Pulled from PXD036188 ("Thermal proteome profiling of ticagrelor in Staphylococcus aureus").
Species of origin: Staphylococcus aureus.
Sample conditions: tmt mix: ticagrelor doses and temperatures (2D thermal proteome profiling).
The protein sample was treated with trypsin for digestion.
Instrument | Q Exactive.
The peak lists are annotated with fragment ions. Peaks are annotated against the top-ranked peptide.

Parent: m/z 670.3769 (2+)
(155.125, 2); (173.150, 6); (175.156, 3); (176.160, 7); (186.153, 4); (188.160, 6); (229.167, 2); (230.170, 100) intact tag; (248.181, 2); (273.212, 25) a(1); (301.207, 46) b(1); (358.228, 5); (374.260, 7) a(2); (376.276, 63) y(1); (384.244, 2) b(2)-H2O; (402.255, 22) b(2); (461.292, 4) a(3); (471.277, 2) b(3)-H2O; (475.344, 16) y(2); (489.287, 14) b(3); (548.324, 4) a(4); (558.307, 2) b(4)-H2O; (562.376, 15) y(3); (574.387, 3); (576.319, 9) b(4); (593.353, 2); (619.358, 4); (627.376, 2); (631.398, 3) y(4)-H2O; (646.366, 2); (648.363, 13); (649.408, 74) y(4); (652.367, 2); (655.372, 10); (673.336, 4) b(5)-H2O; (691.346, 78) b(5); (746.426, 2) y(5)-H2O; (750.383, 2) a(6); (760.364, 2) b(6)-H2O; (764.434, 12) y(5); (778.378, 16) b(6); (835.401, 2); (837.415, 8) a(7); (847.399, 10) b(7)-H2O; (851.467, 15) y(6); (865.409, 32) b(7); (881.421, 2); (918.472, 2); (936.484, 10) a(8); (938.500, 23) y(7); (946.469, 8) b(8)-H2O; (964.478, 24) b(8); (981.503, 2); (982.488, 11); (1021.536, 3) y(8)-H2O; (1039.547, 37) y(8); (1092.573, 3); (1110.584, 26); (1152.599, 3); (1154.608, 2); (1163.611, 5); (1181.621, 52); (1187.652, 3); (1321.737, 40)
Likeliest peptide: [+229.1629]-ATSSDSSVK[+229.1629]
Certainty: high
Bond coverage: 8 of 8 | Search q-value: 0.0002 | Organism: Staphylococcus aureus | Measured neutral mass: 1338.739 Da